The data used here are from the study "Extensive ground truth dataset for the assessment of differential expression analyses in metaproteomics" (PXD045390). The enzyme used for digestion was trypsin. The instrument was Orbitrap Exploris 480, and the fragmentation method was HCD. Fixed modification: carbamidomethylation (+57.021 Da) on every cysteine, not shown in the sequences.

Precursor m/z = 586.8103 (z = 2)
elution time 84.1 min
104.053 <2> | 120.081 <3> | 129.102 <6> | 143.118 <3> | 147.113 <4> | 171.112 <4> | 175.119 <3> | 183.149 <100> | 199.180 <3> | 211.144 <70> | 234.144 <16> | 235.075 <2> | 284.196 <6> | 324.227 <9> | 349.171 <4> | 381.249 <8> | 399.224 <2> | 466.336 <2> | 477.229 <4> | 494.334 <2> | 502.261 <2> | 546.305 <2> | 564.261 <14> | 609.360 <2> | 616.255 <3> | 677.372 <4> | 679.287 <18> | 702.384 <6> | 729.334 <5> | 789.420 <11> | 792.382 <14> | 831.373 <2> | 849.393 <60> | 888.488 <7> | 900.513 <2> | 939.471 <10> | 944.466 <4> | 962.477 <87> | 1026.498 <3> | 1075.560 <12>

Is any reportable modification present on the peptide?
Negative.

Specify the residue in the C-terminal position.
Lysine (K).

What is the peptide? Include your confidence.
PIIGIDSGADSK [secure]

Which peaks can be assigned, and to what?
{"y1": 147.11, "y2": 234.14, "y3": 349.17, "y5": 477.23, "y6": 564.26, "y7": 679.29, "y9": 849.39, "y10": 962.48, "y11": 1075.56, "b2": 211.14, "b3": 324.23, "b4": 381.25, "b5": 494.33, "b6": 609.36, "b10": 939.47, "y1-H2O": 129.10, "y10-H2O": 944.47, "a2": 183.15, "a5": 466.34, "internal IG-CO": 143.12, "internal IG": 171.11, "internal IIG": 284.20, "internal IGID": 399.22}